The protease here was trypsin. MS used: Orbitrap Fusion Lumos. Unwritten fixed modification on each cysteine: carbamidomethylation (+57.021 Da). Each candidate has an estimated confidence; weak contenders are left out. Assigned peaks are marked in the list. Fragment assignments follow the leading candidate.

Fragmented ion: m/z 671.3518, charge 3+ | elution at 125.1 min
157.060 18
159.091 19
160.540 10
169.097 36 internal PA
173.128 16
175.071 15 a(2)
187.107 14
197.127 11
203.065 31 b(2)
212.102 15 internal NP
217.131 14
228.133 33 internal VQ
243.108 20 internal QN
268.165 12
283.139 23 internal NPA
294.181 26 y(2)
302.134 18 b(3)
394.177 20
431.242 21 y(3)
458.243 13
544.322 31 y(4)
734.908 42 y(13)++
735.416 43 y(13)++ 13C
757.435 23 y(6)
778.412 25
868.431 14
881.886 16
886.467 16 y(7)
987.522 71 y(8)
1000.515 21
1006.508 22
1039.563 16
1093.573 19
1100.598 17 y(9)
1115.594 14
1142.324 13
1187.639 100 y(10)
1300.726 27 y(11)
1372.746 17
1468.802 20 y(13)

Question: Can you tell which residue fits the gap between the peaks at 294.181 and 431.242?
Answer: The step is 137.061; histidine (H) has residue mass 137.059 and matches it.

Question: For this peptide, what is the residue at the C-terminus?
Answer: Lysine, symbol K.

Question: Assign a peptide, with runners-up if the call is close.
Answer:
1. SDVQNPAISITENVLHFK - 0.99

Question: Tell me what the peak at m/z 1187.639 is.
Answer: That peak, m/z 1187.639, is y(10): the last 10 residues (SITENVLHFK), charge 1+.

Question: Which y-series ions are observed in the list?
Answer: y2, y3, y4, y6, y7, y8, y9, y10, y11 and y13.

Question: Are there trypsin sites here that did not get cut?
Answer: Zero.

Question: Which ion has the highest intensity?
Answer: The m/z 1187.639 peak is y(10), meaning the last 10 residues (SITENVLHFK), charge 1+.